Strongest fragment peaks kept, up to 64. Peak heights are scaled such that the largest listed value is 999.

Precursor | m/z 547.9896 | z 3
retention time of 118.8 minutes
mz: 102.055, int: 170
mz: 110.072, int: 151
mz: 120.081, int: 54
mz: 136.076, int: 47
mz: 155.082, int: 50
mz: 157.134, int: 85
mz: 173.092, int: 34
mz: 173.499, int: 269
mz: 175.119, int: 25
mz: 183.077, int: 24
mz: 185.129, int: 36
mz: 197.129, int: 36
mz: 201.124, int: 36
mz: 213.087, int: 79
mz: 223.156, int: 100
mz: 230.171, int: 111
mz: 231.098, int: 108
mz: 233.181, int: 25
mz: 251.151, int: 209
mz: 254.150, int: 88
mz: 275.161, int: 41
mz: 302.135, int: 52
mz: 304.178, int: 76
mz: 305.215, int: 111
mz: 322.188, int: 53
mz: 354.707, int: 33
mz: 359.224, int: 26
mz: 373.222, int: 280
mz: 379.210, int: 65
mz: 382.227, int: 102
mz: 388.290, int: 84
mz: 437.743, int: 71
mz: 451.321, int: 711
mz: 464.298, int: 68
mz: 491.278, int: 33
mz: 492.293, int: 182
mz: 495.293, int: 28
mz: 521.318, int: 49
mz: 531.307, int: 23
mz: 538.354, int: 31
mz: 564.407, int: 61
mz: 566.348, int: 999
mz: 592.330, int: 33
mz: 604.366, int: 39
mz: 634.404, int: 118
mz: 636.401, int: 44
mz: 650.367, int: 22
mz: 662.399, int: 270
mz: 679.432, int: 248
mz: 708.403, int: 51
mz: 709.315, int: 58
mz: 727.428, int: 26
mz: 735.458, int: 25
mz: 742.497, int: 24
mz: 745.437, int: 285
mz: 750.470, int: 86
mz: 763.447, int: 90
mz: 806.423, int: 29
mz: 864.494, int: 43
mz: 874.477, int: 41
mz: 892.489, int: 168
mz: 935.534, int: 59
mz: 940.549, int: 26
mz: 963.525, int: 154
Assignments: {"imm E": 102.055, "imm H": 110.072, "internal-LA-28": 157.134, "internal-LA": 185.129, "internal-TE-18": 213.087, "a2": 223.156, "internal-TE": 231.098, "b2": 251.151, "b6^2+": 275.161, "internal-TEA": 302.135, "b3-18": 304.178, "intact tag": 305.215, "b3": 322.188, "b8-18^2+": 373.222, "b4": 379.210, "b8^2+": 382.227, "b9-18^2+": 437.743, "y1": 451.321, "a5": 464.298, "b5": 492.293, "b6-18": 531.307, "y2": 566.348, "a7": 634.404, "b7": 662.399, "y3": 679.432, "a8": 735.458, "b8-18": 745.437, "y4": 750.470, "b8": 763.447, "a9": 864.494, "b9-18": 874.477, "b9": 892.489, "a10": 935.534, "b10": 963.525}
Assignment: HLAGLGLTEAIDK[TMTpro]
Confidence: high
Modified residues: a TMTpro tag on K13
Elemental formula: C67[13C]7H125N17[15N]2O22
Protein match: Serpin H1 (Serpinh1, P19324)
Residues: 319-331
Taxon: Mus musculus
Stretches of unproven order: H1-L2

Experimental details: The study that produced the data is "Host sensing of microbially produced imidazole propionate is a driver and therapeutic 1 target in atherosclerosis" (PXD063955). Sampled organism(s): Mus musculus. Proteins were cut into peptides with trypsin. For these measurements the instrument was Orbitrap Fusion and fragmentation was done by HCD.